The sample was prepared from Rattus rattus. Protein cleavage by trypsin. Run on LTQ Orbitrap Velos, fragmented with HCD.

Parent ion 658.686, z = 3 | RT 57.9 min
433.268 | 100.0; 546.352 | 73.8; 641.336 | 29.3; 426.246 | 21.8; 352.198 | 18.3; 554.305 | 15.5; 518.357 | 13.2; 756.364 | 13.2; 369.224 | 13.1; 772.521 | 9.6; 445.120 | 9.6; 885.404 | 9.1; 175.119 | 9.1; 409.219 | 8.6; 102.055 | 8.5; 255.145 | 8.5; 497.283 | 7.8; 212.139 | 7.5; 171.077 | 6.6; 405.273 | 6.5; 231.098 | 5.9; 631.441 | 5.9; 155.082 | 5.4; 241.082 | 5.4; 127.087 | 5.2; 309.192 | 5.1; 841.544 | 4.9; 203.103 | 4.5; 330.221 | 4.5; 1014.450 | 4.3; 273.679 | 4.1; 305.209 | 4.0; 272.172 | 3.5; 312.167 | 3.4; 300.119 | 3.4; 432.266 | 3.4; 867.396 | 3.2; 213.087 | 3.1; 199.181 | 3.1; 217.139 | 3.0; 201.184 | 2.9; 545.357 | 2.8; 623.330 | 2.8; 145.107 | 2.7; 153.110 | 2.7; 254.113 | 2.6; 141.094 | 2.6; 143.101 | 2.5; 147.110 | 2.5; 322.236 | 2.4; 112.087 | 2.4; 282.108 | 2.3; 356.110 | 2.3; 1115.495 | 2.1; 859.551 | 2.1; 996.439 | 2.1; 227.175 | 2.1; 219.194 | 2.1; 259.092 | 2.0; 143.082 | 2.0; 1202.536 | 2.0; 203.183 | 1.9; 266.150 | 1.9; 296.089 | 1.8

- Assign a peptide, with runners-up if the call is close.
  [iTRAQ8plex]-QILLSTEEDSGAGPPR
Confidence: near certain, 99%
Next best: none in contention

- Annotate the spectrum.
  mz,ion
102.055,Imm-E
112.087,Imm-R-NH3
127.087,internal GP-CO
155.082,internal GP
175.119,y1
199.181,internal IL-CO
203.103,internal TE-CO
213.087,internal TE-H2O
227.175,internal IL
231.098,internal TE
241.082,internal EE-H2O
255.145,y2-NH3
259.092,internal EE
272.172,y2
305.209,tag ion
312.167,y7-H2O++
352.198,y3-NH3
369.224,y3
405.273,a1
409.219,y4-NH3
426.246,y4
433.268,b1
497.283,y5
518.357,a2
546.352,b2
554.305,y6
623.330,y7-H2O
631.441,a3
641.336,y7
756.364,y8
772.521,b4
841.544,b5-H2O
859.551,b5
867.396,y9-H2O
885.404,y9
996.439,y10-H2O
1014.450,y10
1115.495,y11
1202.536,y12

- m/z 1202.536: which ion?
  For m/z 1202.536, the assignment is y12: the last 12 residues (STEEDSGAGPPR), charge 1+.

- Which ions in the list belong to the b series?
  b1, b2, b4 and b5.